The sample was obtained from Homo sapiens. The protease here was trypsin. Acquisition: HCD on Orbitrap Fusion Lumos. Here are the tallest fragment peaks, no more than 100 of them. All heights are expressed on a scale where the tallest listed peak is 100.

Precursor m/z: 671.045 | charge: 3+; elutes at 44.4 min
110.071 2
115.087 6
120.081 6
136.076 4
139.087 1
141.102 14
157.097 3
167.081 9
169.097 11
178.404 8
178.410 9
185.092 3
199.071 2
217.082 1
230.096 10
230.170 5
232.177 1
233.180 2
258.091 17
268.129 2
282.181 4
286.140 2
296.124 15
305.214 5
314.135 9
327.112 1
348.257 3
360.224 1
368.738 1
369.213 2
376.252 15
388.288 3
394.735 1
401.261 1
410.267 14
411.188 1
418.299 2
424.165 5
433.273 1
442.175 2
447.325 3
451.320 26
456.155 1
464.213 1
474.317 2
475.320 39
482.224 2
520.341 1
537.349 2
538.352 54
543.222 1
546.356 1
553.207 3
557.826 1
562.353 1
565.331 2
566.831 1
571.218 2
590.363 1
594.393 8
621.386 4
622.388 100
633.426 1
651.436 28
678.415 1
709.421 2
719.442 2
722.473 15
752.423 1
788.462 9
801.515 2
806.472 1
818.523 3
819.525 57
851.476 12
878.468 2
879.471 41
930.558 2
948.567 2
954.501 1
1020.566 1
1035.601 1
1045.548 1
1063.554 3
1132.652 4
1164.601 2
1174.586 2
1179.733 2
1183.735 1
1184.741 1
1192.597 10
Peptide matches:
1. [+304.2071]-AVFPC[+57.0215]PSEPALSK[+304.2071], probability 0.99
Modifications: a TMTpro tag on the N-terminus, carbamidomethylation on C5 and a TMTpro tag on K13
Molecular formula: C79[13C]14H149N17[15N]4O25S
Calculated mass: 2010.1105 Da
Explained intensity: 84%
Bonds covered: 12 of 12
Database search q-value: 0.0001
Protein: DNA-directed RNA polymerase III subunit RPC1 (POLR3A, O14802)
Protein positions: 930-942
Species: Homo sapiens
Residues the ladder does not order: none
Interpreted peaks:
imm. F	120.081
PA-CO internal	141.102
PS-CO internal	157.097
PS-H2O internal	167.081
PA internal	169.097
PS internal	185.092
SE-H2O internal	199.071
SE internal	217.082
PC[+57.0215]-CO internal	230.096
PC[+57.0215] internal	258.091
PAL internal	282.181
PSE-H2O internal	296.124
tag ion	305.214
PSE internal	314.135
a1	348.257
PALS internal	369.213
b1	376.252
y5-H2O++	401.261
y5++	410.267
PSEP internal	411.188
PC[+57.0215]PS internal	442.175
a2	447.325
y1	451.320
b2	475.320
PSEPA internal	482.224
y2-H2O	520.341
y2	538.352
y8-H2O++	557.826
y8++	566.831
PC[+57.0215]PSE internal	571.218
a3	594.393
b3	622.388
y3-H2O	633.426
y3	651.436
b4	719.442
y4	722.473
y5-H2O	801.515
y5	819.525
a5	851.476
b5	879.471
y6-H2O	930.558
y6	948.567
y7	1035.601
b7-H2O	1045.548
b7	1063.554
y8	1132.652
a8	1164.601
b8-H2O	1174.586
b8	1192.597